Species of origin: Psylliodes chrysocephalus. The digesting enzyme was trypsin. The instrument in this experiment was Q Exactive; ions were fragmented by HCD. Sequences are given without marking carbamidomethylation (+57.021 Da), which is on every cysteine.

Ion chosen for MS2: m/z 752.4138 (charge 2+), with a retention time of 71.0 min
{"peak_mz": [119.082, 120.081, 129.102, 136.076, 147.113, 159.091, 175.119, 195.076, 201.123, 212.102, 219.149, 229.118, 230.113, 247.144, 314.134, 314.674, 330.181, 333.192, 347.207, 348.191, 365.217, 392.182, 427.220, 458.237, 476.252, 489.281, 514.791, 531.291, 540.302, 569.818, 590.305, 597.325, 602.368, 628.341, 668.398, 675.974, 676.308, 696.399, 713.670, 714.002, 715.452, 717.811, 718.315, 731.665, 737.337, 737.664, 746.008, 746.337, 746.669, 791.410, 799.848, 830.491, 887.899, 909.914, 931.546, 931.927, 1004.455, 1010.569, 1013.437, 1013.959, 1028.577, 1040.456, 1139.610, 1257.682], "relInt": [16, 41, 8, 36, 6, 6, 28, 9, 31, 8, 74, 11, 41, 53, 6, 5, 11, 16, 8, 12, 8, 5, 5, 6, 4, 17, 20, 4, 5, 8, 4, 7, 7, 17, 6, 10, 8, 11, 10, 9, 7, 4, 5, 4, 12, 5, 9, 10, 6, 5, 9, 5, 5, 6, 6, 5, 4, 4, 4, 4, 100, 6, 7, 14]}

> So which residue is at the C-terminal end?
K = lysine.

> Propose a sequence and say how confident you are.
FVTQPTDLLGVWK
Estimated probability: 99%
Other candidates: none found

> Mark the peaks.
* 1028.577 = y9
* 219.149 = a2
* 247.144 = b2
* 230.113 = TQ internal
* 120.081 = Imm-F
* 201.123 = VT internal
* 514.791 = y9^2+
* 489.281 = y4
* 333.192 = y2
* 1257.682 = y11
* 348.191 = b3
* 229.118 = DL internal
* 330.181 = b3-H2O
* 212.102 = TQ-H2O internal
* 569.818 = y10-H2O^2+
* 129.102 = y1-H2O
* 602.368 = y5
* 1139.610 = y10-NH3
* 715.452 = y6
* 597.325 = PTDLLG internal
* 159.091 = Imm-W
* 147.113 = y1
* 458.237 = b4-H2O
* 314.134 = PTD internal
* 427.220 = PTDL internal
* 540.302 = PTDLL internal
* 1010.569 = y9-H2O
* 476.252 = b4

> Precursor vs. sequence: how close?
From the calculated m/z, 752.4139, an error of -0.2 ppm follows.